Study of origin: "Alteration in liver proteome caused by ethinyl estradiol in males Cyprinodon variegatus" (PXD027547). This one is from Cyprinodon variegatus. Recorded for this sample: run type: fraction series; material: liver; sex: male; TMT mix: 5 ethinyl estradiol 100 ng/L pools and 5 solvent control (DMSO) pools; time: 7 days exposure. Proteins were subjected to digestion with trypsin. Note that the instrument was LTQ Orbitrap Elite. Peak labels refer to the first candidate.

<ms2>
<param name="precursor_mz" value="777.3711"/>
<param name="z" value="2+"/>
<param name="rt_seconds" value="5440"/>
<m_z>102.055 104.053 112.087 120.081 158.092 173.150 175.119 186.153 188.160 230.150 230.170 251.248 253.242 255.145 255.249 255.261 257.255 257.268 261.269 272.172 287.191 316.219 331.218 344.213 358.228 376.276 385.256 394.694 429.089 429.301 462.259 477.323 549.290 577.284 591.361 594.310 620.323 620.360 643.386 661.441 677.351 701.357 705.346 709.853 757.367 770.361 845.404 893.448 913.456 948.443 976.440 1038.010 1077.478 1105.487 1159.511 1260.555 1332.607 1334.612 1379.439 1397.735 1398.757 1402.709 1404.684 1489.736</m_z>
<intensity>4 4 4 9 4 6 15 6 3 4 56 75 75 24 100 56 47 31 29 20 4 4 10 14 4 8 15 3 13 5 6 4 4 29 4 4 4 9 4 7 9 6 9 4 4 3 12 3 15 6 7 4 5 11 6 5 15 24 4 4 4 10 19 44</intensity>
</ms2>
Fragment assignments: 230.170 = intact tag, 577.284 = b3, 255.145 = y2-NH3, 272.172 = y2, 385.256 = y3, 175.119 = y1, 913.456 = y8-CH4SO, 845.404 = b6-CH4SO, 1105.487 = b8-CH4SO, 331.218 = b1, 705.346 = b4, 677.351 = a4, 976.440 = b7-CH4SO, 462.259 = b2, 158.092 = y1-NH3, 549.290 = a3, 104.053 = imm M, 112.087 = imm R-NH3, 102.055 = imm E
Candidate peptides:
* [TMT6plex]-TMDQM[Oxidation]GMEIPR (0.70)
* [TMT6plex]-TMDQMGM[Oxidation]EIPR (0.20)
From protein: Amine oxidase (A0A3Q2DHG4); Residues: 101-111; Taxon: Cyprinodon variegatus; Precursor neutral mass: 1552.728 Da